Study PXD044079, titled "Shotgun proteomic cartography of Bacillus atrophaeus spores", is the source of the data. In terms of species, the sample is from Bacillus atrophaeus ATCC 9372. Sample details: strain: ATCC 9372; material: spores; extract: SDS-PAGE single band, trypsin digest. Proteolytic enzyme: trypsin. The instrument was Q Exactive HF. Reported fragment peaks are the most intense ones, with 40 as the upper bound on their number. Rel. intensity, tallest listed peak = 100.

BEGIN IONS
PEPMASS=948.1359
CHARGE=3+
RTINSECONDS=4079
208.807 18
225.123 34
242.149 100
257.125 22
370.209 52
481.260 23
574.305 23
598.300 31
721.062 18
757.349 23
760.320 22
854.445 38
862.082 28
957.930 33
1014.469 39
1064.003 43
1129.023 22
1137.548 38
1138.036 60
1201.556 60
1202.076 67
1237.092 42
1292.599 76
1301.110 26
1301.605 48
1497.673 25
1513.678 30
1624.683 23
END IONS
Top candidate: IQQAGAFVIC[Carbamidomethyl]LQSQNTNDQKANEHK
Posterior probability: 90%
Molecular formula: C119H192N38O41S; Monoisotopic mass: 2841.3828 Da; Share of listed intensity explained: 71%; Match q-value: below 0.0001; Order not shown by the fragments: I1-Q2, G5-A6, C10-Q12, S13-D18, Q19-K20, A21-K25
Peaks accounted for:
225.123  b(2)-NH3
242.149  b(2)
257.125  int(QQ)
370.209  b(3)
598.300  y(5)
757.349  y(13)^2
854.445  y(7)
957.930  y(16)^2
1014.469  y(17)^2
1064.003  y(18)^2
1129.023  y(19)-NH3^2
1137.548  y(19)^2
1201.556  y(21)^2
1237.092  y(22)^2
1292.599  y(23)-NH3^2
1301.110  y(23)^2
1301.605  y(23)^2 isotope
1513.678  y(13)